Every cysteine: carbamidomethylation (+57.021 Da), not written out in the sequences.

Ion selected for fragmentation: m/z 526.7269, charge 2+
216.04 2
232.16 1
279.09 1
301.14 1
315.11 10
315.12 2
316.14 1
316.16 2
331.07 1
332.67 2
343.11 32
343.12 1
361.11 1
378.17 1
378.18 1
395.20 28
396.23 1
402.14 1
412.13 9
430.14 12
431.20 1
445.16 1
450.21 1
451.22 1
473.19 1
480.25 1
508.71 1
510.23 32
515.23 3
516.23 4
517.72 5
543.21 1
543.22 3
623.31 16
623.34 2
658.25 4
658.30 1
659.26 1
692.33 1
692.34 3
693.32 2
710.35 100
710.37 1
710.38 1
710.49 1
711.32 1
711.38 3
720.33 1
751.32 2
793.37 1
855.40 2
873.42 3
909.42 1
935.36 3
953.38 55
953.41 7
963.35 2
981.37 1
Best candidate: VY(ph)SIDYGR
Match probability: 0.99
Mods: phosphorylation on Y2; Calculated mass: 1051.4376 Da; Precursor error: +1.6 ppm; Explained intensity: 84%; Bond coverage: 5 of 7; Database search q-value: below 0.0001; Taxon: Homo sapiens; Neutral mass: 1051.439 Da; Stretches of unproven order: Y6-R8
Interpreted peaks: 216.04 (immonium Y(ph)) | 315.11 (a_2) | 331.07 (internal-Y(ph)S) | 343.11 (b_2) | 378.18 (y_3-NH3) | 395.20 (y_3) | 402.14 (a_3) | 412.13 (b_3-H2O) | 430.14 (b_3) | 510.23 (y_4) | 515.23 (a_4) | 517.72 (p-H2O++) | 543.22 (b_4) | 623.31 (y_5) | 658.25 (b_5) | 692.34 (y_6-H2O) | 693.32 (y_6-NH3) | 710.35 (y_6) | 935.36 (y_7-H2O) | 953.38 (y_7)

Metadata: The biological material was derived from Homo sapiens. The sample: strain: HEK293T; material: cell lysate; extract: TiO2 phosphopeptide enrichment. The enzyme used for digestion was trypsin.